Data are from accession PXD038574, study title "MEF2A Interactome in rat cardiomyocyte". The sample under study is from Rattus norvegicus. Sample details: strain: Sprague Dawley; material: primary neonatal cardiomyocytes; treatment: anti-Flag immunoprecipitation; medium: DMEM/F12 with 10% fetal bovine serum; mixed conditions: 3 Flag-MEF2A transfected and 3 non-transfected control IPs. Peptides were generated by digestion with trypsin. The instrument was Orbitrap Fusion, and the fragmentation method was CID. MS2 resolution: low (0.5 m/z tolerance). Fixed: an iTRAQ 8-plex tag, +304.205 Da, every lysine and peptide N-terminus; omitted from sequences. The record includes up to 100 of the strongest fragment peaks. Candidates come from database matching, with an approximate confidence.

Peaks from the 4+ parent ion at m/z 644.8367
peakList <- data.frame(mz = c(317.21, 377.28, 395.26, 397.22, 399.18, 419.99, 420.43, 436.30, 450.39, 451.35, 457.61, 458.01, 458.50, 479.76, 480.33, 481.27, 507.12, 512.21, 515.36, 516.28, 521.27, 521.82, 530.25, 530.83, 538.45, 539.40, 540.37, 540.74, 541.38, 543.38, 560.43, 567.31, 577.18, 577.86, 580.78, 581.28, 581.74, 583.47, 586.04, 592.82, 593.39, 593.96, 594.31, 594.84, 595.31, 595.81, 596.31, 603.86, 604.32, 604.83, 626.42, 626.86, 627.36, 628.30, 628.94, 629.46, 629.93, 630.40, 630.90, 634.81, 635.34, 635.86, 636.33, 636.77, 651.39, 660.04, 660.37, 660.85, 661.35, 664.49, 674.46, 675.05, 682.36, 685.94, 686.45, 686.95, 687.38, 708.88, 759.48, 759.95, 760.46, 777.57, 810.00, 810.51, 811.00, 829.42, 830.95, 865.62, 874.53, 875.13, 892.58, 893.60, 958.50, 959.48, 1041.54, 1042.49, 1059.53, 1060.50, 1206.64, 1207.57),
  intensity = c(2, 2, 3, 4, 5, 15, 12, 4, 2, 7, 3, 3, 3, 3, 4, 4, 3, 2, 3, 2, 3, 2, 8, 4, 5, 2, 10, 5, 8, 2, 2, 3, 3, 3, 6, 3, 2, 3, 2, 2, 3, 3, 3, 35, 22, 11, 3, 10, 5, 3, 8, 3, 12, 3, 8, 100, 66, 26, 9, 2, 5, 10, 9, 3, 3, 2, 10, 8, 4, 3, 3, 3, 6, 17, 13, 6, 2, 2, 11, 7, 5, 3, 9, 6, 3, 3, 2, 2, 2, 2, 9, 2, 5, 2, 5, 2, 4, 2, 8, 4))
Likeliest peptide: MMDFETFLPMLQHISK, probability 0.99
Modified residues: only the fixed ones
Molecular formula: C103[13C]14H186N26[15N]2O30S3
Calculated monoisotopic mass: 2575.3462 Da
Matched intensity: 33%
Bonds covered: 10 of 15
Source protein: Myosin light chain 3 (Myl3, P16409)
Location: 113-128
Neutral mass: 2575.318 Da
Residues the ladder does not order: P9-I14
Peak annotations: 451.35 = y_1; 538.45 = y_2; 629.46 = y_8^2; 419.99 = y_8^3; 685.94 = y_9^2; 759.48 = y_10^2; 810.00 = y_11^2; 540.37 = y_11^3; 436.30 = b_1; 567.31 = b_2; 682.36 = b_3; 829.42 = b_4; 958.50 = b_5; 1059.53 = b_6; 1206.64 = b_7; 603.86 = b_7^2; 660.37 = b_8^2; 959.48 = b_5 M+1; 1060.50 = b_6 M+1; 1207.57 = b_7 M+1